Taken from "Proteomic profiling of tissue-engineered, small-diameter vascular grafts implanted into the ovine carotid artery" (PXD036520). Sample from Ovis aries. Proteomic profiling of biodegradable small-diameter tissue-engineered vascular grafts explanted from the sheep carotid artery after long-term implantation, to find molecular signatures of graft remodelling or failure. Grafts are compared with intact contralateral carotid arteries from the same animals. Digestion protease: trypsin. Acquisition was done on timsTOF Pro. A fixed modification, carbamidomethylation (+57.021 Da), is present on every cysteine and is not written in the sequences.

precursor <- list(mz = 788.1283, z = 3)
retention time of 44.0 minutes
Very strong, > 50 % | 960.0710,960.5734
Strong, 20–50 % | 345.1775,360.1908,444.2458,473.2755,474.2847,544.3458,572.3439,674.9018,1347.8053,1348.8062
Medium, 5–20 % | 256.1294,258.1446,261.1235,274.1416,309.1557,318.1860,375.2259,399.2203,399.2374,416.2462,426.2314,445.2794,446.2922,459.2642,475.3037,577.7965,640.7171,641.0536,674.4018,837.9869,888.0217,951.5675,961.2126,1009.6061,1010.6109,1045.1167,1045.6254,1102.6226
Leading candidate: SSVAVPYVIVPLKVGLHEVEVK, 0.90
Mods: none | Molecular formula: C111H184N26O30 | Share of listed intensity explained: 75% | Bonds covered: 6 of 21 | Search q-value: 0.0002 | Neutral mass: 2361.363 Da | Order taken from the database: S1-V3, P6-V10, P11-E18, E20-K22
Labelled peaks: 256.13 (b3-H2O) | 258.14 (int(SVA)) | 274.14 (b3) | 345.18 (b4) | 360.19 (int(VPY)) | 375.23 (y3) | 426.23 (b5-H2O) | 444.25 (b5) | 459.26 (int(VPYV)) | 473.28 (int(PYVI)) | 474.28 (y4) | 572.34 (int(PYVIV)) | 674.40 (y12 2+) | 674.90 (y12 2+ isotope) | 951.57 (y17-NH3 2+) | 960.07 (y17 2+) | 960.57 (y17 2+ isotope) | 1009.61 (y18 2+) | 1045.12 (y19 2+) | 1347.81 (y12) | 1348.81 (y12 isotope)